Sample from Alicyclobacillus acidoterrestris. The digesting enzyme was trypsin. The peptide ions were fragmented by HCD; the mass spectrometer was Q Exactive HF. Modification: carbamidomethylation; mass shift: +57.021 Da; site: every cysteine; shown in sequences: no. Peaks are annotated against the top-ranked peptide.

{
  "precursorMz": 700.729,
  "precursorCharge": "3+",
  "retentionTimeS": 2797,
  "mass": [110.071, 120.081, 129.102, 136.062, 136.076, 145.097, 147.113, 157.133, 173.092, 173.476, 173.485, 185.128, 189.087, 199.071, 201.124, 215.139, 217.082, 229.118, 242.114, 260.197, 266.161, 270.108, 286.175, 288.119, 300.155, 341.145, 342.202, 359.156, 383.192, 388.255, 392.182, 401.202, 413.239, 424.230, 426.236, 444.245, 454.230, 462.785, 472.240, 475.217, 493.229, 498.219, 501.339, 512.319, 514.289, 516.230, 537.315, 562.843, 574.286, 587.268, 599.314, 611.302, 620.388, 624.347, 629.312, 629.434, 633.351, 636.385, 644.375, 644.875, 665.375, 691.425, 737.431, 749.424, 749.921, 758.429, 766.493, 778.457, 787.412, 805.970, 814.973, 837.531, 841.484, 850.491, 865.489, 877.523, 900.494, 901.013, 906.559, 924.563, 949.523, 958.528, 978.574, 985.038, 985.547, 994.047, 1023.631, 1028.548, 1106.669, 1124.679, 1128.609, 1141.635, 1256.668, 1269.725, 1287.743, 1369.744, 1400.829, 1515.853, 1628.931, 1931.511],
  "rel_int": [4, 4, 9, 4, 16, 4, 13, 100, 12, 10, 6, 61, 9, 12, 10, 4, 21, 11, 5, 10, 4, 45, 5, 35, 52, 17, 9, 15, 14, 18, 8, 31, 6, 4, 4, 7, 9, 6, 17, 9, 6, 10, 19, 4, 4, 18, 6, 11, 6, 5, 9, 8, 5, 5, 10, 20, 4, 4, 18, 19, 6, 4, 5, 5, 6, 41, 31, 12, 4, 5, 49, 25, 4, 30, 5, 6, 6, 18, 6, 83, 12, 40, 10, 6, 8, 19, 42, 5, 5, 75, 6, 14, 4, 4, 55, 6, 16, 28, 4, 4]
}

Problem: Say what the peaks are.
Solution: imm(H) = 110.071; y1-H2O = 129.102; imm(Y) = 136.076; int(TA-CO) = 145.097; y1 = 147.113; a2 = 157.133; int(TA) = 173.092; b2 = 185.128; int(DT-CO) = 189.087; int(DT-H2O) = 199.071; int(TV) = 201.124; int(DT) = 217.082; int(ID) = 229.118; y2 = 260.197; int(HK) = 266.161; int(ADT-H2O) = 270.108; int(TAI) = 286.175; int(ADT) = 288.119; b3 = 300.155; int(IDL) = 342.202; int(ADTA) = 359.156; b4-H2O = 383.192; y4 = 388.255; int(DLY) = 392.182; b4 = 401.202; int(AIDL) = 413.239; int(SAHK) = 424.230; a5 = 444.245; b5-H2O = 454.230; y9²⁺ = 462.785; b5 = 472.240; int(DLYT) = 493.229; y5 = 501.339; y10²⁺ = 512.319; y11²⁺ = 562.843; y6 = 629.434; y12²⁺ = 644.375; y12²⁺ iso1 = 644.875; y14-H2O²⁺ = 749.424; y14-NH3²⁺ = 749.921; y14²⁺ = 758.429; y7 = 766.493; y15-H2O²⁺ = 805.970; y15²⁺ = 814.973; y8 = 837.531; y16-H2O²⁺ = 841.484; y16²⁺ = 850.491; y17²⁺ = 901.013; y9-H2O = 906.559; y9 = 924.563; y18-H2O²⁺ = 949.523; y18²⁺ = 958.528; y19-H2O²⁺ = 985.038; y19-H2O²⁺ iso1 = 985.547; y19²⁺ = 994.047; y10 = 1023.631; y11-H2O = 1106.669; y11 = 1124.679; y12-H2O = 1269.725; y12 = 1287.743; y13 = 1400.829; y14 = 1515.853; y15 = 1628.931

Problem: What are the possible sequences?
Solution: LADTAIDLYTVSAHKIGALK (0.99)

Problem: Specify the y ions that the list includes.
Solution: y1, y2, y4, y5, y6, y7, y8, y9, y10, y11, y12, y13, y14, y15, y16, y17, y18 and y19.

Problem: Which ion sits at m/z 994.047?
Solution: It is y19²⁺ at m/z 994.047: the last 19 residues (ADTAIDLYTVSAHKIGALK), charge 2+.

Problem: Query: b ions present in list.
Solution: b2, b3, b4 and b5.